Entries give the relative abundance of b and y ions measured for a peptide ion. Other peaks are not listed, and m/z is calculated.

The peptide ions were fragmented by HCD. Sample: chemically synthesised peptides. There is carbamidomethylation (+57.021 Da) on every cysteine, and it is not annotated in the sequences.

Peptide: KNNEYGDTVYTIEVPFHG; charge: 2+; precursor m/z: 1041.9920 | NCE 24
213.098	30	y2
457.219	100	y4
486.231	6	b4
556.288	24	y5
649.294	9	b5
685.330	16	y6
798.414	10	y7
821.342	14	b7
899.462	11	y8
1004.476	37	b17²⁺
1021.458	13	b9
1062.526	16	y9
1184.522	10	b10
1262.642	13	y11
1398.654	8	b12
1434.690	6	y13
1527.696	5	b13
1626.765	6	b14

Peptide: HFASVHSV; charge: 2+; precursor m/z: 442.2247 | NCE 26
118.086	4	y1
205.118	26	y2
285.135	53	b2
340.169	100	b6²⁺
342.177	28	y3
356.172	7	b3
373.695	1	y7²⁺
383.685	67	b7²⁺
441.246	3	y4
443.204	7	b4
528.278	6	y5
542.272	59	b5
599.315	42	y6
679.331	14	b6
746.383	37	y7

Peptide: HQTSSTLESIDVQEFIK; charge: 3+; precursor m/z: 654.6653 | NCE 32
147.113	42	y1
260.197	10	y2
266.125	12	b2
407.265	22	y3
454.204	7	b4
536.308	23	y4
642.284	42	b6
664.366	35	y5
754.896	20	y13²⁺
755.368	41	b7
763.435	34	y6
778.365	8	b14²⁺
878.462	100	y7
884.411	31	b8
971.443	11	b9
991.546	9	y8
1078.578	28	y9

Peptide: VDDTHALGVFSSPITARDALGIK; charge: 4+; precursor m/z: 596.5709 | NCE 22
147.113	1	y1
215.103	14	b2
320.140	2	b6²⁺
330.130	1	b3
376.682	5	b7²⁺
385.568	11	y11³⁺
405.193	6	b8²⁺
414.579	4	y12³⁺
443.589	2	y13³⁺
454.727	21	b9²⁺
492.612	44	y14³⁺
525.635	4	y15³⁺
528.261	12	b10²⁺
544.642	2	y16³⁺
571.777	8	b11²⁺
577.848	44	y11²⁺
615.293	3	b12²⁺
621.364	42	y12²⁺
639.273	4	b6
664.880	100	y13²⁺
685.385	5	y20³⁺
723.727	35	y21³⁺
738.414	96	y14²⁺
752.357	7	b7
762.069	59	y22³⁺
787.949	5	y15²⁺
809.379	23	b8
816.459	14	y16²⁺
873.001	2	y17²⁺
908.447	32	b9
1055.516	4	b10